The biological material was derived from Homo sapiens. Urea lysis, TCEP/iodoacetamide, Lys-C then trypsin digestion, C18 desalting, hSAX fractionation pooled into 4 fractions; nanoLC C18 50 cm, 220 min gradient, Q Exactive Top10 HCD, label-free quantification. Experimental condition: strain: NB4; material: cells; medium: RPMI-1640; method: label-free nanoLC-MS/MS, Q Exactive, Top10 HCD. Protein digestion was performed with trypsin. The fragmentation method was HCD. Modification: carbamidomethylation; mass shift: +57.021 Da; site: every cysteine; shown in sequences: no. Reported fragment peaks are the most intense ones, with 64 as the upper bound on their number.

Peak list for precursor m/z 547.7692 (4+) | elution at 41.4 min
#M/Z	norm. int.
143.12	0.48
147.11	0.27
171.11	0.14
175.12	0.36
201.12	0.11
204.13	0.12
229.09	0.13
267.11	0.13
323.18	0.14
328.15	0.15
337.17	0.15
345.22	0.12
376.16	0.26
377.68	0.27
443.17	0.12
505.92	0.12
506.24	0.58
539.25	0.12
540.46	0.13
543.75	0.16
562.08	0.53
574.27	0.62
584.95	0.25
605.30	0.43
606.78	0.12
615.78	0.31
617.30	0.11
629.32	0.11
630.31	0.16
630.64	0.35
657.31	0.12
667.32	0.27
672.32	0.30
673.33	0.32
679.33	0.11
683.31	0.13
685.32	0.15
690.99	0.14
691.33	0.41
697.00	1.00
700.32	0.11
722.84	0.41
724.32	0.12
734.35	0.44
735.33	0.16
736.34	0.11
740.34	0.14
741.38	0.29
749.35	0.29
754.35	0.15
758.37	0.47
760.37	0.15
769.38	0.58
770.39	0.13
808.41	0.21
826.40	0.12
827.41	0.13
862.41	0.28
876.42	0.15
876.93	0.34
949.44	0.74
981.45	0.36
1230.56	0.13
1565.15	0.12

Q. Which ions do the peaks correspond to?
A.
ion	m/z
y1 +R	175.12
y3 +GL	345.22
y7	862.41
y8 +S	949.44
y9^2 +H	543.75
y11 +SG	1230.56
y11^2	615.78
y12^2 +L	672.32
y13^2 +T	722.84
y14^2 +A	758.37
y14^3	505.92
y16^2 +HV	876.42
y17^3 +H	630.31
y19^3 +AE	697.00
b2 +VA	171.11
b5 +EHH	574.27
b6 +V	673.33
b6^2	337.17
y11-H2O^2	606.78
y14-H2O^2	749.35
b8-H2O	827.41
a2	143.12
internal LS	201.12
internal EH	267.11
y17^3 M+1	630.64

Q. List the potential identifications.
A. VAEHHVATLSGHSQ[Deamidated]EVCGLR
Reliability: 99%
Lower-ranked matches: -